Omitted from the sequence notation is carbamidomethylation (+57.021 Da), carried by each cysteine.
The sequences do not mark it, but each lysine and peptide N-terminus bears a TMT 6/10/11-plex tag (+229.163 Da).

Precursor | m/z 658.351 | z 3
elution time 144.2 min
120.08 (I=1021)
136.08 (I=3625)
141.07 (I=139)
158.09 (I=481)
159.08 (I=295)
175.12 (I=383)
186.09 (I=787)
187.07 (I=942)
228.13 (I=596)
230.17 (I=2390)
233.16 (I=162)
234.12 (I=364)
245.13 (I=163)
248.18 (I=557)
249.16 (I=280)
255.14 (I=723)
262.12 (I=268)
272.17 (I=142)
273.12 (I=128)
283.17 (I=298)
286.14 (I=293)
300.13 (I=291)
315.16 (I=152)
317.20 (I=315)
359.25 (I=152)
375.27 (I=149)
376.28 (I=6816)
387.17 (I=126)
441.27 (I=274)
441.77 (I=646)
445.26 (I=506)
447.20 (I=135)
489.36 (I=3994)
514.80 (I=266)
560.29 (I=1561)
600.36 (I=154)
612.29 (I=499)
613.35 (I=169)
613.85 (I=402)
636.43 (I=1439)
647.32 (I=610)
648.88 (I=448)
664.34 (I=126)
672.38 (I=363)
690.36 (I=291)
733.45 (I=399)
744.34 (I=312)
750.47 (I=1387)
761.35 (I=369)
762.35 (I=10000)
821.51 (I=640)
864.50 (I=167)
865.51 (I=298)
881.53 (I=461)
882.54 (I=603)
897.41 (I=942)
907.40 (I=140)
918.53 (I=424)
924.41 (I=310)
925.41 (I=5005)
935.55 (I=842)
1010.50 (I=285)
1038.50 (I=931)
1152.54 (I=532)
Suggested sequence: SQDSDYINANFIK
ID confidence: confident, 99%
PTMs: only the fixed ones
Chemical formula: C82[13C]8H139N19[15N]2O28
Calculated monoisotopic mass: 1972.0308 Da
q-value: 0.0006
Observed mass: 1972.031 Da
Termini: one end was not made by the enzyme
Order taken from the database: none
Matched peaks: 120.08 [imm. F], 136.08 [imm. Y], 158.09 [int NA-28], 186.09 [int NA], 228.13 [int IN], 230.17 [intact tag], 234.12 [int NF-28], 262.12 [int NF], 300.13 [int NAN], 317.20 [b1], 359.25 [y1-17], 376.28 [y1], 445.26 [b2], 447.20 [int NANF], 489.36 [y2], 560.29 [b3], 636.43 [y3], 647.32 [b4], 733.45 [y4-17], 744.34 [b5-18], 750.47 [y4], 762.35 [b5], 821.51 [y5], 897.41 [a6], 907.40 [b6-18], 918.53 [y6-17], 925.41 [b6], 935.55 [y6], 1010.50 [a7], 1038.50 [b7], 1152.54 [b8]

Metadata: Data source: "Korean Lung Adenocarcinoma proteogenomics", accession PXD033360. Source species: Homo sapiens. Sample details: material: lung tissue; clinical group: never-smoker lung adenocarcinoma without EGFR or ALK alteration; extract: tryptic peptides, high-pH reversed-phase fraction, global proteome; fraction: 10. Digestion protease: trypsin. The mass spectrometer used was Q Exactive, with HCD as the fragmentation method.